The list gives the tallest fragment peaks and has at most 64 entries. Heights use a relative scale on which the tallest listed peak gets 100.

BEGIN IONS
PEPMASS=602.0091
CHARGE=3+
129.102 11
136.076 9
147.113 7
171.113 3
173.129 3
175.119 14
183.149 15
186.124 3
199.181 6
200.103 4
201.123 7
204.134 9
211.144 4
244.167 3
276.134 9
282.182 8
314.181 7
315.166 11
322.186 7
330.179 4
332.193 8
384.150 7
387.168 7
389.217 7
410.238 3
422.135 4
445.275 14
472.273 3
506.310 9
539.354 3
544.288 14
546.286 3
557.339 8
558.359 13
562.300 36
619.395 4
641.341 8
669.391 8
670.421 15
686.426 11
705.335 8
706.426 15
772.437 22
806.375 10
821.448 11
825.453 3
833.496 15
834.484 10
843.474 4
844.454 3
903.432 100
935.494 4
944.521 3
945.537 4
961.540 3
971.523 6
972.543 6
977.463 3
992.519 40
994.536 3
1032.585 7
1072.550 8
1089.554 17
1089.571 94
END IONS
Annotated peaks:
y1: 147.113
y2: 204.134
y3: 332.193
y4: 445.275
y5: 558.359
y6: 686.426
y7: 833.496
y8: 961.540
y9: 1032.585
b5: 562.300
b6 2+: 330.179
b7: 772.437
b8: 843.474
b9: 971.523
y1-H2O: 129.102
y2-H2O: 186.124
y3-H2O: 314.181
y3-NH3: 315.166
y6-NH3: 669.391
y8-NH3: 944.521
b5-H2O: 544.288
b6-H2O: 641.341
b8-H2O: 825.453
PIA internal: 282.182
FQL internal: 389.217
PIAQ internal: 410.238
Proposed sequence: KQFGTPIAQFQLLQGK
Certainty: near certain, 99%
Alternative assignments: n/a
Modified residues: none
Monoisotopic mass: 1803.0043 Da
Bonds covered: 11 of 15
Protein match: Isovaleryl-CoA dehydrogenase (SMACR_05027, A0A8S9A244)
Residues: 354-369
Organism: Sordaria macrospora
Precursor neutral mass: 1803.005 Da

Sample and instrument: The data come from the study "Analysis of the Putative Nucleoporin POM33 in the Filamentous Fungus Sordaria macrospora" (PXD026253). The specimen is from Sordaria macrospora. Peptides were produced with trypsin as the protease. The instrument was Q Exactive HF. Fragment m/z values are singly charged equivalents where a charge could be assigned, and as recorded otherwise.